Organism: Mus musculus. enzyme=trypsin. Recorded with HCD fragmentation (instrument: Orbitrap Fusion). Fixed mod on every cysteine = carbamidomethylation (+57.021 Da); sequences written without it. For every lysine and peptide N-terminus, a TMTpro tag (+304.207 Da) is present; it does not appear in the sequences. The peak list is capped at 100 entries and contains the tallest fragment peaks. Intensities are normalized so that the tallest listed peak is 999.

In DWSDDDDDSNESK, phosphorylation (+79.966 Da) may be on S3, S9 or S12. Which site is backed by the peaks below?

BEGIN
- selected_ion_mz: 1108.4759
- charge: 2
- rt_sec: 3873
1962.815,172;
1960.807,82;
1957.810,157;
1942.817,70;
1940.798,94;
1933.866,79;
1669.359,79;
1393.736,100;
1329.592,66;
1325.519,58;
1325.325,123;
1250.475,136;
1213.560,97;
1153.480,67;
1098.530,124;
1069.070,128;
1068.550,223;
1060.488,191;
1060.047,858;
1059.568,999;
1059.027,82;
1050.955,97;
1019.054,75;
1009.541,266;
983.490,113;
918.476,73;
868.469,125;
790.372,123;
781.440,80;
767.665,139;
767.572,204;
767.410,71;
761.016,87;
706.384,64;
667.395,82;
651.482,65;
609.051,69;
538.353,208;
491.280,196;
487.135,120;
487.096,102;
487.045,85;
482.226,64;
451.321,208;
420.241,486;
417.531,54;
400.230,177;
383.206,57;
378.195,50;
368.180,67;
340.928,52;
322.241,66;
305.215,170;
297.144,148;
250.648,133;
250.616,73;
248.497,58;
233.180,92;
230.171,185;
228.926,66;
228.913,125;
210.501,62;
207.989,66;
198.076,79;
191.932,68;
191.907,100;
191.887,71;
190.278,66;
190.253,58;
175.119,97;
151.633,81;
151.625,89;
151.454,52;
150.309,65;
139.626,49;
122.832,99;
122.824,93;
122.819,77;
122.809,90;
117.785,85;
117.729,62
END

So it is S3: DWS[Phospho]DDDDDSNESK. y5 at 868.469, y6 at 983.490 and y7 at 1098.530 will fit S3 but will not fit S9. Fits S3, not S12: y2 at 538.353, y5 at 868.469 and y7 at 1098.530.

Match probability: 99%
Explained peaks:
mz,ion
305.215,tag ion
420.241,b1
451.321,y1
538.353,y2
667.395,y3
781.440,y4
790.372,b4-H3PO4
868.469,y5
983.490,y6
1098.530,y7
1213.560,y8
1250.475,b8-H3PO4